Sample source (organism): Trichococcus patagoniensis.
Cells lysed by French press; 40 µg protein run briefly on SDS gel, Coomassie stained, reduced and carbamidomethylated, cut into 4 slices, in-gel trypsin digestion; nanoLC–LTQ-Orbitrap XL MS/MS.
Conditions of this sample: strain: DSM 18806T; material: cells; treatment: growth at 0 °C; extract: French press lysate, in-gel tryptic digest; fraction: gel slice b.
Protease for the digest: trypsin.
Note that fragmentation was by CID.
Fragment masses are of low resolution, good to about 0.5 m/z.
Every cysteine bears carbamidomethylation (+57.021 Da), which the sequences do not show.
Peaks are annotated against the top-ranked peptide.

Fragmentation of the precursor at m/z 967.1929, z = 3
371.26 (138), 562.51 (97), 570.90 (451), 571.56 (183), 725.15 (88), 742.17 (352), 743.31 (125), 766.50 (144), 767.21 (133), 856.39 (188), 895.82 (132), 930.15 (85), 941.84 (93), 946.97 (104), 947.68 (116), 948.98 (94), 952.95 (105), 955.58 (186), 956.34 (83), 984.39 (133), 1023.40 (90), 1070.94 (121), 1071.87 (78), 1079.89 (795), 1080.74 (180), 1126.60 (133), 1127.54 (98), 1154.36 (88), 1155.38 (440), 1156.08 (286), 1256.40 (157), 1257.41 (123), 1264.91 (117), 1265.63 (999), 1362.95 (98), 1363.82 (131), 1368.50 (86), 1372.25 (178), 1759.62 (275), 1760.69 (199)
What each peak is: 856.39 is y9, 984.39 is y10, 570.90 is y11 2+, 1023.40 is y19 2+, 1079.89 is y20 2+, 1265.63 is y24 2+, 1372.25 is y26 2+, 742.17 is b7, 1759.62 is b16, 725.15 is b7-NH3, 766.50 is y14 2+ or b14 2+, 1362.95 is b26 2+ or y26-H2O 2+, 1368.50 is b13 or y13, 743.31 is b7 iso1, 1760.69 is b16 iso1
Peptide: RVDNAADILGLTEYLDRKPAALSGGQR, 90%
Mods: none
Chemical formula: C124H207N39O41
Calculated monoisotopic mass: 2898.5312 Da
Precursor error: +8.9 ppm
Share of listed intensity explained: 55%
Cleavages seen: 7 of 26
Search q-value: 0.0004
From protein: Carbohydrate ABC transporter ATP-binding protein (CUT1 family) (C8U37_11175, A0A2T5IJI8)
Residues the ladder does not order: V2-D3, N4-D7, L9-D16, P19-R27